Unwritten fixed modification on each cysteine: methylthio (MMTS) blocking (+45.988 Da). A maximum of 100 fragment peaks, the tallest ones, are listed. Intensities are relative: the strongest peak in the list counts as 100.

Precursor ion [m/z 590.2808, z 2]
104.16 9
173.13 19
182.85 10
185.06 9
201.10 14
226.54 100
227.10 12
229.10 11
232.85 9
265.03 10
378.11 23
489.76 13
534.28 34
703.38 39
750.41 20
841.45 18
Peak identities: 265.03 is b2, 378.11 is b3, 703.38 is y6
Candidate peptides: {"CDLVPTWATK": "good"}
Mods: only the fixed ones; Chemical formula: C52H82N12O15S2; Theoretical neutral mass: 1178.5464 Da; Bond coverage: 3 of 9; Measured neutral mass: 1178.547 Da; Order not shown by the fragments: C1-D2, P5-K10

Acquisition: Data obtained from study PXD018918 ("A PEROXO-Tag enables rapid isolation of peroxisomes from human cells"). The sample is from Homo sapiens. S-Trap digestion with trypsin; pooled whole-cell or IP peptides fractionated by basic reversed-phase HPLC; nano-LC on C18 with Q Exactive HF-X, top-20 data-dependent acquisition for spectral libraries. Sample conditions: strain: HEK293T; material: whole-cell lysate; extract: none (whole-cell digest); pool: Control-PEROXO and HA-PEROXO cells combined, high pH fractionated. Protein cleavage by trypsin. Which instrument? Q Exactive HF-X.